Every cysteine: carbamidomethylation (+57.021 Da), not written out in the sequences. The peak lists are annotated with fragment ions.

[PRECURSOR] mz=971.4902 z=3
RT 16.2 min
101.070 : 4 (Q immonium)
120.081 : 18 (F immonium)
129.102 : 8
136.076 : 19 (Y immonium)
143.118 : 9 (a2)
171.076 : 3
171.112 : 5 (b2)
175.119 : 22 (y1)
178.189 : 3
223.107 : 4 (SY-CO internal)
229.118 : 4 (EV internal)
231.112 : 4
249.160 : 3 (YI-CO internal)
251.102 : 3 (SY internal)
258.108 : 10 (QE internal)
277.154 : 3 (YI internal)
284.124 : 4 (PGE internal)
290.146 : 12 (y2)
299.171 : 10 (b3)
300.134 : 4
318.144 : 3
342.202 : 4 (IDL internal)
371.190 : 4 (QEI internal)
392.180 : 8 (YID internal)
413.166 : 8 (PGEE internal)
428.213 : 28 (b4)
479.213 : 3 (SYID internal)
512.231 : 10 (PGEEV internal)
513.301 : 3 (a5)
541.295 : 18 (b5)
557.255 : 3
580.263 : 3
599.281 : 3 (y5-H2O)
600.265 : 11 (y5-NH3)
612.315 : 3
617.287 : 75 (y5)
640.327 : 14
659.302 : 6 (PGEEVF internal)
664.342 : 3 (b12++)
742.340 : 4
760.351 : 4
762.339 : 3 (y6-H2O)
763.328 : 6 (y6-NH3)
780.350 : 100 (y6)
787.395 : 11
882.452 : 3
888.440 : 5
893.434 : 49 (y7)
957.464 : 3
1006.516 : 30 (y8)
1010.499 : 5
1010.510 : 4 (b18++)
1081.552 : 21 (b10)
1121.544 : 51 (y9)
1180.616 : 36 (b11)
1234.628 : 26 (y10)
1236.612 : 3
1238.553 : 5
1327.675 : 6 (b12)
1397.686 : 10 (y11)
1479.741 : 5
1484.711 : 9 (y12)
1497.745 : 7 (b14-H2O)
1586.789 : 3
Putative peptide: AVQEIKPGEEVFTSYIDLLYPTEDR, very high, 99%
Mods: none | Formula: C132H202N30O44 | Calculated monoisotopic mass: 2911.4491 Da | Precursor mass error: -0.1 ppm | Matched intensity: 87% | Cleavages seen: 17 of 24 | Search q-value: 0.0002 | Residues whose order the peaks leave open: A1-V2, K6-E10, P21-E23

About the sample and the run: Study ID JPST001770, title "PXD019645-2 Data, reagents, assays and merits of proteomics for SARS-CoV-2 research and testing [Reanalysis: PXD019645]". Cleavage enzyme: trypsin. Acquisition instrument: Orbitrap Fusion Lumos.